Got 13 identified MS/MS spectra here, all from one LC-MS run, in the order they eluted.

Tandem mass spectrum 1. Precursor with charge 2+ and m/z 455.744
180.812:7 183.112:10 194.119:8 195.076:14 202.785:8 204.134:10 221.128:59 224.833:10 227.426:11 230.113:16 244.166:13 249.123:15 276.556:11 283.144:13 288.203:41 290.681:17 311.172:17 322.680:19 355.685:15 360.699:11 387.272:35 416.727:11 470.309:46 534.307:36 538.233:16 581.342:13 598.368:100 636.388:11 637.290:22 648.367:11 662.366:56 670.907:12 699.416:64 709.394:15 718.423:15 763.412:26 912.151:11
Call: FTQM(ox)VIR
Confidence: secure
Organism: Chlorobaculum tepidum
Observed mass: 909.473 Da
Peak annotations: 221.128 a2+ | 249.123 b2+ | 288.203 y2+ | 387.272 y3+ | 470.309 y4-CH4SO+ | 534.307 y4+ | 598.368 y5-CH4SO+ | 662.366 y5+ | 699.416 y6-CH4SO+ | 763.412 y6+

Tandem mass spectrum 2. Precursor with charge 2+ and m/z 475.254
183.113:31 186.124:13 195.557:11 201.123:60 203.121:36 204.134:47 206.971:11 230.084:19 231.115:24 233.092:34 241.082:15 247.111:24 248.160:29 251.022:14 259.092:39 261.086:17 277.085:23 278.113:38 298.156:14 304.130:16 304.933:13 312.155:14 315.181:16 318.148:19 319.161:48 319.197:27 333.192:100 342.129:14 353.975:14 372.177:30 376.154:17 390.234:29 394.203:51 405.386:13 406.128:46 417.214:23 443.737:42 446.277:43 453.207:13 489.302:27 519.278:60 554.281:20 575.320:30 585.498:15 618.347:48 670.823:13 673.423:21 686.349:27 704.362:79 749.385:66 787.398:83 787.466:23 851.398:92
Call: TVMVSIDGK
Confidence: secure
Organism: Chlorobaculum tepidum
Observed mass: 948.493 Da
Peak annotations: 183.113 b2-H2O+ | 186.124 y2-H2O+ | 201.123 b2+ | 204.134 y2+ | 318.148 internal-MVS | 319.161 y3+ | 417.214 internal-VMVS | 519.278 y5+ | 618.347 y6+ | 749.385 y7+
Looks chimeric with: VM(ox)EELWK, charge 2, m/z 475.74; its peaks: 247.111 b2+ | 333.192 y2+ | 376.154 b3+ | 446.277 y3+ | 575.320 y4+ | 704.362 y5+ | 851.398 y6+

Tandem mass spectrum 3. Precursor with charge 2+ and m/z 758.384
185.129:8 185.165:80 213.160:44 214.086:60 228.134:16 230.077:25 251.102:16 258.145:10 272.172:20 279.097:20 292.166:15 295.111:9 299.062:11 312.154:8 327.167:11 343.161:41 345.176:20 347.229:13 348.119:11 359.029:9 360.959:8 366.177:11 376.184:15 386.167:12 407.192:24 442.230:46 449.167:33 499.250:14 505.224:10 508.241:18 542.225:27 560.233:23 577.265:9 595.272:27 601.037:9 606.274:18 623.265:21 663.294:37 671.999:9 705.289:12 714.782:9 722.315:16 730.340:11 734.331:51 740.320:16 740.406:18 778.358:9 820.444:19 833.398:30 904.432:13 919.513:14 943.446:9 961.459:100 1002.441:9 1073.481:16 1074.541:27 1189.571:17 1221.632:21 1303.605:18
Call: VINDIGAVAGTENDK
Confidence: secure
Organism: Chlorobaculum tepidum
Observed mass: 1514.753 Da
Peak annotations: 185.165 a2+ | 213.160 b2+ | 228.134 internal-IN | 230.077 internal-ND | 343.161 internal-IND | 376.184 y3+ | 442.230 b4+ | 505.224 y4+ | 606.274 y5+ | 663.294 y6+ | 734.331 y7+ | 833.398 y8+ | 904.432 y9+ | 943.446 y10-H2O+ | 961.459 y10+ | 1074.541 y11+ | 1189.571 y12+ | 1303.605 y13+

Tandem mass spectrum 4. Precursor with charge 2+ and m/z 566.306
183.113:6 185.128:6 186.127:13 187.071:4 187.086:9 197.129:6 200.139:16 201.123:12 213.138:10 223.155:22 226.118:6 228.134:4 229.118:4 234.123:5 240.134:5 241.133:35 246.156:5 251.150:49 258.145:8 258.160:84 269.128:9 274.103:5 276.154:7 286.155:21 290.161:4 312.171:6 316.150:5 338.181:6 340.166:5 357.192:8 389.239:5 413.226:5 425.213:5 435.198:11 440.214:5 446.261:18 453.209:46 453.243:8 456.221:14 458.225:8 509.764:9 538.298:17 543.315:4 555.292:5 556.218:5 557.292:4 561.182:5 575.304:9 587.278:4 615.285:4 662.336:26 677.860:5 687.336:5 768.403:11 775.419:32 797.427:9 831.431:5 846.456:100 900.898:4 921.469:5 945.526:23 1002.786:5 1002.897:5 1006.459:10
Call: WVALSEGLEK
Confidence: secure
Organism: Chlorobaculum tepidum
Observed mass: 1130.597 Da
Peak annotations: 183.113 internal-LS-H2O | 185.128 internal-AL | 187.071 internal-EG | 201.123 internal-LS | 258.145 y2-H2O+ | 258.160 a2+ | 274.103 internal-SEG | 276.154 y2+ | 286.155 b2+ | 357.192 b3+ | 389.239 y3+ | 446.261 y4+ | 575.304 y5+ | 662.336 y6+ | 775.419 y7+ | 846.456 y8+ | 945.526 y9+

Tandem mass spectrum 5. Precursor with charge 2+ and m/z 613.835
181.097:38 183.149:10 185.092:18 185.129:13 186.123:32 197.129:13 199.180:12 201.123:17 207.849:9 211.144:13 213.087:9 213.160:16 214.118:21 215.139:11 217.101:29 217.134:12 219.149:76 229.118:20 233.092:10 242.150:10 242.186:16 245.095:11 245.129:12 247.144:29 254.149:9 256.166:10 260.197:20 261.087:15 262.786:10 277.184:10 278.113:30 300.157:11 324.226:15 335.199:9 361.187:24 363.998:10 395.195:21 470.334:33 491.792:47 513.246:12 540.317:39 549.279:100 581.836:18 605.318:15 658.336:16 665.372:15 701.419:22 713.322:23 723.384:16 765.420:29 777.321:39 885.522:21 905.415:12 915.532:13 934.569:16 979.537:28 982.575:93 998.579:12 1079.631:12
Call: M(ox)PPGVQMPLIK
Confidence: secure
Organism: Chlorobaculum tepidum
Observed mass: 1225.655 Da
Peak annotations: 181.097 b2-CH4SO+ | 217.101 a2+ | 242.186 y2-H2O+ | 245.095 b2+ | 254.149 internal-PGV | 260.197 y2+ | 324.226 internal-PLI | 470.334 y4+ | 491.792 y9++ | 513.246 internal-PGVQM | 540.317 y10++ | 581.836 parent-CH4SO++ | 605.318 parent-NH3++ | 885.522 y8+ | 982.575 y9+ | 1079.631 y10+

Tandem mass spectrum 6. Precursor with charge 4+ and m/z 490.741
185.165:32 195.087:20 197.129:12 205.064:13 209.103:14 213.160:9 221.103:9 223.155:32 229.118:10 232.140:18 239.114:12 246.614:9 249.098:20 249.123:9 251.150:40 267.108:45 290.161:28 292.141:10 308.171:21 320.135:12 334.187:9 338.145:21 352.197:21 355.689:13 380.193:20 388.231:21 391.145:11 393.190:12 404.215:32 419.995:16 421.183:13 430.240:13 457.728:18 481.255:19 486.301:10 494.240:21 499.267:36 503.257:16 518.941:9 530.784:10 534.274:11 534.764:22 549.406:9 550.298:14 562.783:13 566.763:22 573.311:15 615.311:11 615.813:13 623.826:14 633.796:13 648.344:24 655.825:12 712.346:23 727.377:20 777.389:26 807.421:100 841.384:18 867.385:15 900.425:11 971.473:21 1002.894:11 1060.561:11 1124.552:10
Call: HITFLDTPGHEAFTAM(ox)R
Confidence: secure
Organism: Chlorobaculum tepidum
Observed mass: 1958.935 Da
Peak annotations: 223.155 a2+ | 251.150 b2+ | 292.141 internal-PGH | 320.135 internal-HEA-H2O | 334.187 b3-H2O+ | 338.145 internal-HEA | 352.197 b3+ | 393.190 y3+ | 421.183 internal-PGHE | 430.240 y4-CH4SO+ | 481.255 b4-H2O+ | 494.240 y4+ | 499.267 b4+ | 534.764 y10-CH4SO++ | 566.763 y10++ | 648.344 y6-CH4SO+ | 712.346 y6+ | 727.377 b6+ | 777.389 y7-CH4SO+ | 841.384 y7+ | 971.473 y9-CH4SO+

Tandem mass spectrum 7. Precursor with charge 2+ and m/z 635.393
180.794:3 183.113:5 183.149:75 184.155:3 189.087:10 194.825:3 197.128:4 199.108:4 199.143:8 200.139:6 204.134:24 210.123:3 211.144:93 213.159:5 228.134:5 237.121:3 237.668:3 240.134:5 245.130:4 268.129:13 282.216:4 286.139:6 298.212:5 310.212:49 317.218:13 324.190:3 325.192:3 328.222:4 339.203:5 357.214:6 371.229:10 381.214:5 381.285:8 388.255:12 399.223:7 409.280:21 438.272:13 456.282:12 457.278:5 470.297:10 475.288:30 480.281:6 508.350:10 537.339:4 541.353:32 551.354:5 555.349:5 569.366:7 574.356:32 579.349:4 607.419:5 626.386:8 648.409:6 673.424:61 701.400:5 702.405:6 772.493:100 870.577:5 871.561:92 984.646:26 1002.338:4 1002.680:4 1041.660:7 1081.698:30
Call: STPLVVVVSAIGK
Confidence: secure
Organism: Chlorobaculum tepidum
Observed mass: 1268.771 Da
Peak annotations: 183.149 internal-PL-CO | 189.087 b2+ | 199.108 internal-TP | 199.143 internal-VV | 204.134 y2+ | 211.144 internal-PL | 213.159 internal-LV | 268.129 b3-H2O+ | 286.139 b3+ | 298.212 internal-VVV | 310.212 internal-PLV | 317.218 y3+ | 357.214 internal-VVSA | 371.229 y4-NH3+ | 381.214 b4-H2O+ | 388.255 y4+ | 399.223 b4+ | 409.280 internal-PLVV | 457.278 y5-H2O+ | 475.288 y5+ | 480.281 b5-H2O+ | 508.350 internal-PLVVV | 541.353 y11++ | 574.356 y6+ | 579.349 b6-H2O+ | 607.419 internal-PLVVVV | 626.386 parent-H2O++ | 673.424 y7+ | 772.493 y8+ | 871.561 y9+ | 984.646 y10+ | 1081.698 y11+

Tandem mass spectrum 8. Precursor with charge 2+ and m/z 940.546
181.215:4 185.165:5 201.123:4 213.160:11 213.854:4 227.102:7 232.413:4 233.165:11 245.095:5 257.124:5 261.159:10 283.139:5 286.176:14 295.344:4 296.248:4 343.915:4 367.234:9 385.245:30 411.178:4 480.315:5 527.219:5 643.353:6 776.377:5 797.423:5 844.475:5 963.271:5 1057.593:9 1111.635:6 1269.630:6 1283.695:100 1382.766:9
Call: TAIVLVPEISLTPQTAAR
Confidence: probable
Organism: Chlorobaculum tepidum
Observed mass: 1879.077 Da
Peak annotations: 185.165 internal-IV-CO | 201.123 internal-IS | 213.160 internal-IV | 227.102 internal-PE | 286.176 b3+ | 367.234 b4-H2O+ | 385.245 b4+ | 480.315 b5-H2O+ | 643.353 y6+ | 1057.593 y10+ | 1283.695 y12+ | 1382.766 y13+

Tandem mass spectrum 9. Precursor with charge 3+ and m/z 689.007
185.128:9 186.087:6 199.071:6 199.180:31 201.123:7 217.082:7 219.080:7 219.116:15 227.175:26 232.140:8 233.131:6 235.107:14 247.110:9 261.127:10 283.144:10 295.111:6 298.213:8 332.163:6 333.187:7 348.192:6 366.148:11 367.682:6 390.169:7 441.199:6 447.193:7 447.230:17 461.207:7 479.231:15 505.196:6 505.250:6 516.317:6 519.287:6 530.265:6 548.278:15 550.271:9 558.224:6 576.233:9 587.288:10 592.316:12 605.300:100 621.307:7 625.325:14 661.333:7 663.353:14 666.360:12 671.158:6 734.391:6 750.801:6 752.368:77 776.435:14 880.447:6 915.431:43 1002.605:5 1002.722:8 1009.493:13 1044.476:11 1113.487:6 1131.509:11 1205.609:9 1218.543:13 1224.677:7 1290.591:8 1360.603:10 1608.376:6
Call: ILAYMIAASSEYFGTNTGR
Confidence: secure
Organism: Chlorobaculum tepidum
Observed mass: 2063.999 Da
Peak annotations: 185.128 internal-LA | 199.071 internal-SE-H2O | 199.180 a2+ | 217.082 internal-SE | 227.175 b2+ | 232.140 y2+ | 235.107 internal-AY | 295.111 internal-YM | 298.213 b3+ | 333.187 y3+ | 348.192 internal-LAY | 366.148 internal-AYM | 367.682 y7-H2O++ | 447.230 y4+ | 479.231 internal-LAYM | 530.265 y5-H2O+ | 548.278 y5+ | 587.288 y6-H2O+ | 592.316 b5+ | 605.300 y6+ | 752.368 y7+ | 776.435 b7+ | 915.431 y8+ | 1044.476 y9+ | 1113.487 y10-H2O+ | 1131.509 y10+ | 1218.543 y11+ | 1360.603 y13+

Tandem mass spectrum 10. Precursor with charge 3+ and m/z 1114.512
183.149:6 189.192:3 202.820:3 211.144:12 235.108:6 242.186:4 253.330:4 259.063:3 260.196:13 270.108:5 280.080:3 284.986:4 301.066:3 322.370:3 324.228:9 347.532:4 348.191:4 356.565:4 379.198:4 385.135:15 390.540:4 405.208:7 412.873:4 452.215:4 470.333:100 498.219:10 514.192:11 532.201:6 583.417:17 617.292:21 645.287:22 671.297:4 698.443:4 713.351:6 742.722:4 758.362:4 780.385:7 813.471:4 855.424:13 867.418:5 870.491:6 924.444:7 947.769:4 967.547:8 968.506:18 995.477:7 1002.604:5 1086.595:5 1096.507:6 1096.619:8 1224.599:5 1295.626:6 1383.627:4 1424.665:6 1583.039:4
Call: SFLFDAYSPAM(ox)AGGTGQSIEAQTAGSLFDETR
Confidence: probable
Organism: Chlorobaculum tepidum
Observed mass: 3340.514 Da
Peak annotations: 235.108 b2+ | 348.191 b3+ | 405.208 y3+ | 780.385 y6+ | 867.418 y7+ | 924.444 y8+ | 995.477 y9+ | 1096.507 y10+ | 1224.599 y11+ | 1295.626 y12+ | 1424.665 y13+

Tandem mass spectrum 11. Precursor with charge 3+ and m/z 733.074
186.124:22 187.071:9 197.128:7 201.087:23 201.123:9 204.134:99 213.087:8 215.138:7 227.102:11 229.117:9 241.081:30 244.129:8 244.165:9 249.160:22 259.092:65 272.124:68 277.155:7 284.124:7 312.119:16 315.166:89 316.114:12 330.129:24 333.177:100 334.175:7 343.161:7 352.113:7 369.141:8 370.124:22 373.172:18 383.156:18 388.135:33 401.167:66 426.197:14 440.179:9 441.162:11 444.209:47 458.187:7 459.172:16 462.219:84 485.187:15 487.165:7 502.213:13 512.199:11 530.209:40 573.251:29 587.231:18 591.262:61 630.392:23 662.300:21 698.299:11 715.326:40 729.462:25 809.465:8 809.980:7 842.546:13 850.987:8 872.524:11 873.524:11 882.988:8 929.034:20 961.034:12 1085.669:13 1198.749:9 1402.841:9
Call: LYGVM(ox)NTGFLDKLVGLTAIR
Confidence: probable
Organism: Chlorobaculum tepidum
Observed mass: 2196.200 Da
Peak annotations: 249.160 a2+ | 277.155 b2+ | 334.175 b3+ | 630.392 y6+ | 729.462 y7+ | 809.465 y15++ | 842.546 y8+ | 850.987 y16-CH4SO++ | 882.988 y16++ | 929.034 y18-CH4SO++ | 961.034 y18++ | 1085.669 y10+ | 1198.749 y11+ | 1402.841 y13+

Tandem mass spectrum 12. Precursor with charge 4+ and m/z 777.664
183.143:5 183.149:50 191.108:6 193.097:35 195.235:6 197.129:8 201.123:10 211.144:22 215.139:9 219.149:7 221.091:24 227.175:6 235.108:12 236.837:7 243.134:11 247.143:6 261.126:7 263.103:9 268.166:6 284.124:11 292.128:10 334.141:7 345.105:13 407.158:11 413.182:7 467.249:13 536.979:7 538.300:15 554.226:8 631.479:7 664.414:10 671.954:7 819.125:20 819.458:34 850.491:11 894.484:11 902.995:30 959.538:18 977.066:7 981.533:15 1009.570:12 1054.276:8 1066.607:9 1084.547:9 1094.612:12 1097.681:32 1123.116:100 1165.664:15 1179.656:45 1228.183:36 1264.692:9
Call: GYADFVPLGGNVIPLRGTDAIMWTIKFR
Confidence: secure
Organism: Chlorobaculum tepidum
Observed mass: 3106.627 Da
Peak annotations: 183.149 internal-PL-CO | 193.097 a2+ | 197.129 internal-VP | 211.144 internal-PL | 215.139 internal-TI | 219.149 internal-FV-CO | 221.091 b2+ | 235.108 internal-YA | 247.143 internal-FV | 263.103 internal-DF | 268.166 internal-PLG | 292.128 b3+ | 334.141 internal-ADF | 407.158 b4+ | 538.300 internal-PLGGNV | 554.226 b5+ | 664.414 y5+ | 819.125 y22+++ | 819.458 y22+++ M+1 | 850.491 y6+ | 894.484 y15-NH3++ | 902.995 y15++ | 959.538 y16++ | 981.533 y7+ | 1094.612 y8+ | 1123.116 y20++ | 1179.656 y21++ | 1228.183 y22++

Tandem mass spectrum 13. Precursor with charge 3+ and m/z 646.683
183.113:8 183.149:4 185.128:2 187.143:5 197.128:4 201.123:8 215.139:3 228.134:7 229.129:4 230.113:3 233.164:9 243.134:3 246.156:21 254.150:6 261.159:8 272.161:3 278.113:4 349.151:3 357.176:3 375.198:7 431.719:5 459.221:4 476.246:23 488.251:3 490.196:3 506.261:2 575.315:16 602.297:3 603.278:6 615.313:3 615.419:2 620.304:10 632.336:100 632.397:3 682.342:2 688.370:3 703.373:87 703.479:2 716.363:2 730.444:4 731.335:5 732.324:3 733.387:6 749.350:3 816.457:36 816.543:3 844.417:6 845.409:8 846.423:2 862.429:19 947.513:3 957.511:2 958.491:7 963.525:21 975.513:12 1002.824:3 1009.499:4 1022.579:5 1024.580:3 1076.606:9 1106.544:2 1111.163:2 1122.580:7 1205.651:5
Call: ISAAYNLELFLAGVTEAR
Confidence: secure
Organism: Chlorobaculum tepidum
Observed mass: 1937.027 Da
Peak annotations: 183.113 b2-H2O+ | 185.128 internal-LA | 201.123 b2+ | 215.139 internal-LE-CO | 228.134 internal-NL | 229.129 y2-NH3+ | 230.113 y4-NH3++ | 233.164 internal-LF-CO | 243.134 internal-LE | 246.156 y2+ | 254.150 b3-H2O+ | 261.159 internal-LF | 272.161 b3+ | 278.113 internal-YN | 349.151 internal-AYN | 357.176 internal-NLE | 375.198 y3+ | 459.221 y4-NH3+ | 476.246 y4+ | 488.251 b5-H2O+ | 506.261 b5+ | 575.315 y5+ | 602.297 b6-H2O+ | 603.278 b6-NH3+ | 615.313 y6-NH3+ | 620.304 b6+ | 632.336 y6+ | 703.373 y7+ | 716.363 b7-NH3+ | 733.387 b7+ | 816.457 y8+ | 844.417 b8-H2O+ | 845.409 b8-NH3+ | 862.429 b8+ | 947.513 a9+ | 957.511 b9-H2O+ | 958.491 b9-NH3+ | 963.525 y9+ | 975.513 b9+ | 1076.606 y10+ | 1122.580 b10+ | 1205.651 y11+

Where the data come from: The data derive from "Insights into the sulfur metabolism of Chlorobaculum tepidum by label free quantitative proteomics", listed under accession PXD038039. Sample source (organism): Chlorobaculum tepidum TLS. Sample details: material: whole cell lysate; time: 40 hours post incubation. Enzyme: trypsin. The fragmentation method was HCD.